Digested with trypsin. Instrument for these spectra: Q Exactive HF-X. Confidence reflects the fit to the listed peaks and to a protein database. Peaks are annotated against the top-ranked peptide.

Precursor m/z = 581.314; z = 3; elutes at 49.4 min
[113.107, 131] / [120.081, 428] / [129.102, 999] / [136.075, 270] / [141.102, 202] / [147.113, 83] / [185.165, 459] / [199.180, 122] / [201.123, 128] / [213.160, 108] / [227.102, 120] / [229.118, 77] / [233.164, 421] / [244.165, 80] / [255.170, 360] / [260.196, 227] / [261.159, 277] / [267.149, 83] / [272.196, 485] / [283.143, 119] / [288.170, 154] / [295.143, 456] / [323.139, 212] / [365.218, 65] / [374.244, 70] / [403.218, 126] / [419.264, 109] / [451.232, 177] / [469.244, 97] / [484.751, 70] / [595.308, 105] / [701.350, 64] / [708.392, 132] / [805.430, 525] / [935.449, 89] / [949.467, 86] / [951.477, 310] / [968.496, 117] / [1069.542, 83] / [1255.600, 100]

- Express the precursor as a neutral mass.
  M = (m/z − 1.00728) × 3 = 1740.920 Da.

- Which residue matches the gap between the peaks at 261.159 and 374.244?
  For a gap of 113.085, the match is leucine or isoleucine (L/I), with residue mass 113.084.

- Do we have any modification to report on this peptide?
  None.

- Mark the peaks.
  120.081: Imm-F | 136.075: Imm-Y | 233.164: a2 | 261.159: b2 | 374.244: b3 | 403.218: y7 2+ | 484.751: y8 2+ | 805.430: y7 | 951.477: y8-NH3 | 968.496: y8 | 1069.542: y9 | 1255.600: y11

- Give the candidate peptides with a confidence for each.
  IFIIDATYPEHIGPR - confident, 99%

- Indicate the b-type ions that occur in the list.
  b2 and b3.

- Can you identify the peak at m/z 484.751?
  That peak, m/z 484.751, is y8 2+: the last 8 residues (YPEHIGPR), charge 2+.

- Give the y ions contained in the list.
  y7, y8, y9 and y11.

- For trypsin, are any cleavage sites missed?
  No missed cleavages.